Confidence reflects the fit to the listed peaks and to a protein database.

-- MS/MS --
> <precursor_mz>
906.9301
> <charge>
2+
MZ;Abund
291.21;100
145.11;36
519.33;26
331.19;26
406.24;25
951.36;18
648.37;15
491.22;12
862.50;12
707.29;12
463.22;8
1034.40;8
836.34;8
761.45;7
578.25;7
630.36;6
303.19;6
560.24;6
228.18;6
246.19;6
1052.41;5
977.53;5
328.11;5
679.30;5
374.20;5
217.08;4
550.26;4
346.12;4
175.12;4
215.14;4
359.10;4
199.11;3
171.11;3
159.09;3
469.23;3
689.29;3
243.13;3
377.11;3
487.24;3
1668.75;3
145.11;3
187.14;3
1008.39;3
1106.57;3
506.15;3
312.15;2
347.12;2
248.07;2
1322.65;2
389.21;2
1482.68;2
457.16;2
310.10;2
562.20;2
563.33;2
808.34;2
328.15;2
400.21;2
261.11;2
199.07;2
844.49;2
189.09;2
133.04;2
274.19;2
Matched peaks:
- 291.21: y1 +K[iTRAQ4plex]
- 406.24: y2 +D
- 519.33: y3 +L
- 648.37: y4 +E
- 761.45: y5 +L
- 862.50: y6 +T
- 977.53: y7 +D
- 1106.57: y8 +E
- 1322.65: y10 +SE
- 1482.68: y11 +C[Carbamidomethyl]
- 331.19: b1 +[iTRAQ4plex]-W
- 491.22: b2 +C[Carbamidomethyl]
- 578.25: b3 +S
- 707.29: b4 +E
- 836.34: b5 +E
- 951.36: b6 +D
- 1052.41: b7 +T
- 274.19: y1-NH3
- 389.21: y2-NH3
- 630.36: y4-H2O
- 844.49: y6-H2O
- 560.24: b3-H2O
- 689.29: b4-H2O
- 1034.40: b7-H2O
- 303.19: a1
- 463.22: a2
- 550.26: a3
- 679.30: a4
- 808.34: a5
- 187.14: int TL-CO
- 189.09: int SE-CO
- 199.07: int SE-H2O
- 215.14: int TL
- 217.08: int SE
- 243.13: int LE
- 248.07: int C[Carbamidomethyl]S
- 328.11: int SEE-H2O
- 346.12: int SEE
- 359.10: int C[Carbamidomethyl]SE-H2O
- 377.11: int C[Carbamidomethyl]SE
- 506.15: int C[Carbamidomethyl]SEE
- 133.04: immonium C(cam)
- 159.09: immonium W
- 145.11: intact tag
Peptide: [iTRAQ4plex]-WC[Carbamidomethyl]SEEDTLELDK[iTRAQ4plex], 99%
PTMs: an iTRAQ 4-plex tag on the N-terminus, carbamidomethylation on C2 and an iTRAQ 4-plex tag on K12; Calculated monoisotopic mass: 1811.8491 Da; Precursor mass error: -1.9 ppm; Intensity explained: 88%; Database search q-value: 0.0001; From protein: Cystatin E2 (Cstdc2, Q9D264); Position in protein: 22-33; Measured neutral mass: 1811.846 Da

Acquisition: Source organism: Mus musculus. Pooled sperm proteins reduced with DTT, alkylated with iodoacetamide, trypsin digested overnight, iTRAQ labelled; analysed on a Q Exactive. Proteolysis: trypsin. Data were collected on Q Exactive.